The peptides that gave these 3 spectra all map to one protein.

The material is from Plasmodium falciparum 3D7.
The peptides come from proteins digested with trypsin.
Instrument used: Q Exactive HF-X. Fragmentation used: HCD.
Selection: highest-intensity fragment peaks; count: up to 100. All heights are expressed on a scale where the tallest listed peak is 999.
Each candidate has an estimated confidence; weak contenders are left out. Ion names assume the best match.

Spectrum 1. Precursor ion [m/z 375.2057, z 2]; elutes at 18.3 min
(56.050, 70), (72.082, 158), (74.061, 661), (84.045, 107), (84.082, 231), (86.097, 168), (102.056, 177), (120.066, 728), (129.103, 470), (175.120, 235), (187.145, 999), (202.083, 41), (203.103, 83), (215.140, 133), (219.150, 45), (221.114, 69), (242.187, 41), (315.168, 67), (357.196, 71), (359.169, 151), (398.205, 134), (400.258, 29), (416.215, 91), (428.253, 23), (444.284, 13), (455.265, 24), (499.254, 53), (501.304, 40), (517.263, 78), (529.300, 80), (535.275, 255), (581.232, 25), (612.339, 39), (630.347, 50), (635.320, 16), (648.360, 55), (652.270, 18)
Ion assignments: y1 (120.066) | y2 (221.114) | y5 (535.275) | y6 (648.360) | b2 (215.140) | b4 (400.258) | b5 (529.300) | b6 (630.347) | y1-H2O (102.056) | y2-H2O (203.103) | y5-H2O (517.263) | b6-H2O (612.339) | a1 (74.061) | a2 (187.145) | a5 (501.304) | int. LK (242.187) | int. KGE (315.168) | int. KGET (416.215) | int. LKGE (428.253) | immonium E-H2O (84.045) | immonium K-NH3 (84.082) | immonium L/I (86.097)
Candidates, best first: {"TLKGETT": "confident, 98%"}

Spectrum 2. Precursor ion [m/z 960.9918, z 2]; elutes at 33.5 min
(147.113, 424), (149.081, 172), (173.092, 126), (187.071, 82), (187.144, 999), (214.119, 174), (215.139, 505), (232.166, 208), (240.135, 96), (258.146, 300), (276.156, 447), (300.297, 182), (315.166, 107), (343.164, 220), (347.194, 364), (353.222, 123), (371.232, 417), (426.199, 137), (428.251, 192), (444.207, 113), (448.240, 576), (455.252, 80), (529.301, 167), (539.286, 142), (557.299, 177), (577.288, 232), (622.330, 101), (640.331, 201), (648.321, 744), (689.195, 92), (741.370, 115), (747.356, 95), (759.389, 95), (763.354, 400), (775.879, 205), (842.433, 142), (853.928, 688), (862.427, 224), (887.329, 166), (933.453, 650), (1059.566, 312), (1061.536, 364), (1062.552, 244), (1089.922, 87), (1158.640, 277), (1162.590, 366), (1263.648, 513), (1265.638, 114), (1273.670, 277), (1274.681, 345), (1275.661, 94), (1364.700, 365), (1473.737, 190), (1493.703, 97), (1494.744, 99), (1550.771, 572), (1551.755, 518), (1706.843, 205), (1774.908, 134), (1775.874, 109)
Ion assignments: y1 (147.113) | y2 (276.156) | y3 (347.194) | y4 (448.240) | y5 (577.288) | y6 (648.321) | y7 (763.354) | y8 (862.427) | y9 (933.453) | y10 (1061.536) | y11 (1162.590) | y12 (1263.648) | y13 (1364.700) | y14 2+ (747.356) | y15 (1550.771) | y15 2+ (775.879) | y16 (1706.843) | y16 2+ (853.928) | b2 (215.139) | b3 (371.232) | b4 (428.251) | b5 (557.299) | b7 (759.389) | b10 (1059.566) | b11 (1158.640) | b12 (1273.670) | b14 (1473.737) | y2-H2O (258.146) | b3-H2O (353.222) | b5-H2O (539.286) | b6-H2O (640.331) | b7-H2O (741.370) | b8-H2O (842.433) | a2 (187.144) | a5 (529.301) | int. TA (173.092) | int. GE (187.071) | int. K(fo)G (214.119) | int. K(fo)GE (343.164) | int. K(fo)GET (444.207) | b12 isotope (1274.681)
Candidates, best first: {"TLK(fo)GETTTKAVDAETAEK": "probable, 90%"}

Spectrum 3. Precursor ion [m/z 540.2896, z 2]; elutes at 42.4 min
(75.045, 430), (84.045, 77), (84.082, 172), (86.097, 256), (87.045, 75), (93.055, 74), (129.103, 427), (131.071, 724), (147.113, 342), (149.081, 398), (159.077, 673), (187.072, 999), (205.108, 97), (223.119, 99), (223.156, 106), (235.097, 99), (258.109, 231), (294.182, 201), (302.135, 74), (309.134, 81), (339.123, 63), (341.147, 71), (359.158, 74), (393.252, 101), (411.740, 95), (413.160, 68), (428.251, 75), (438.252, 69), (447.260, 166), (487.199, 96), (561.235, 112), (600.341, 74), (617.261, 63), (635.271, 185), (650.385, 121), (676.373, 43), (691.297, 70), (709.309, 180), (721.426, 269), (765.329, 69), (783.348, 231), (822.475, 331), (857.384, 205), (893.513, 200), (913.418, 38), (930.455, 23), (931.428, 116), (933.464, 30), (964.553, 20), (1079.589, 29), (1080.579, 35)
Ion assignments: y1 (147.113) | y2 (294.182) | y3 (393.252) | y5 (650.385) | y6 (721.426) | y7 (822.475) | y7 2+ (411.740) | y8 (893.513) | y8 2+ (447.260) | y9 (964.553) | b2 (187.072) | b3 (258.109) | b4 (359.158) | b9 (933.464) | y1-H2O (129.103) | y8-H2O 2+ (438.252) | b4-H2O (341.147) | a2 (159.077) | int. TAE (302.135) | int. AEKV (428.251) | immonium E-H2O (84.045) | immonium K-NH3 (84.082)
Candidates, best first: {"DAATAEKVFK": "confident, 99%"}

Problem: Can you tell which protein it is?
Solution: Immunoglobulin G-binding protein G (spg, P06654, Streptococcus sp.).

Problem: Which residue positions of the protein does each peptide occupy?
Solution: TLKGETT (237-243), DAATAEKVFK (248-257), TLKGETTTKAVDAETAEK (307-324).

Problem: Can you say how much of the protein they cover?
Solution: 35 out of 448 residues (8%).